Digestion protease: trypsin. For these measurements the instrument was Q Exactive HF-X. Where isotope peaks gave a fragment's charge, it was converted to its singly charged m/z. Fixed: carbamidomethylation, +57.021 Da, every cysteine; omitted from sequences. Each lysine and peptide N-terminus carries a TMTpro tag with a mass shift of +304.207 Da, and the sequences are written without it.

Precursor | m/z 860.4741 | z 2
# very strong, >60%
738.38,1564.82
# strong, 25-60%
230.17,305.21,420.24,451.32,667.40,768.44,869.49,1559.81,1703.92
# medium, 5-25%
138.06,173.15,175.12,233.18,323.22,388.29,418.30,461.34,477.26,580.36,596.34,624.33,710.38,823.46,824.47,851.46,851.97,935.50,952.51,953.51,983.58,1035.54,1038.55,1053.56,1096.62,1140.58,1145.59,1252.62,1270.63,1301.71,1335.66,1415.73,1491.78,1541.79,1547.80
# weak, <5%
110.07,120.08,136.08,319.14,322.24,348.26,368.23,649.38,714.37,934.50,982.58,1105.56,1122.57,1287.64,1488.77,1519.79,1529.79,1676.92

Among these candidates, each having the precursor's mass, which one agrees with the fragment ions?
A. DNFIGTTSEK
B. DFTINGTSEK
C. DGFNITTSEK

Which one? C, DGFNITTSEK. Count of matched b and y ions: 10 for A, 8 for B and 15 for C.

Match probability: 99%
Explained peaks:
120.08	imm(F)
305.21	intact tag
319.14	internal GFN
420.24	b1
451.32	y1
477.26	b2
580.36	y2
596.34	a3
624.33	b3
649.38	y3-H2O
667.40	y3
710.38	a4
738.38	b4
768.44	y4
823.46	a5
851.46	b5
869.49	y5
934.50	b6-H2O
952.51	b6
982.58	y6
1035.54	b7-H2O
1053.56	b7
1096.62	y7
1122.57	b8-H2O
1140.58	b8